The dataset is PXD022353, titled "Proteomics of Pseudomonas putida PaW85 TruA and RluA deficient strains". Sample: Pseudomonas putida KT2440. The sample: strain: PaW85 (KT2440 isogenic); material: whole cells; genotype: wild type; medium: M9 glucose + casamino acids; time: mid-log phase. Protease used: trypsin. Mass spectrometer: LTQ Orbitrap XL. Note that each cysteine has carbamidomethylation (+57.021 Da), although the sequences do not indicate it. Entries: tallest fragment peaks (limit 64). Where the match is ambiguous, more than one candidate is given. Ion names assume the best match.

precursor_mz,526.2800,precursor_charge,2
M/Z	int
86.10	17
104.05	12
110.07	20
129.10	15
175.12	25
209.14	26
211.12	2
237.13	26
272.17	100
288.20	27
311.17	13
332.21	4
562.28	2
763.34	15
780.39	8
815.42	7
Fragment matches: y1 175.12 | y2 272.17 | y7 815.42 | b2 237.13 | b7 780.39 | b3-H2O 332.21 | a2 209.14 | imm(L/I) 86.10 | imm(H) 110.07
Top candidate: HVLLSDDPR (90%)
Modifications: none
Cleavages seen: 3 of 8
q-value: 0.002
Protein match: Uncharacterized protein (PP_5641, A0A140FWJ4)
Protein positions: 128-136
Precursor neutral mass: 1050.545 Da
Order not fixed by the main ion series: H1-V2, L3-D7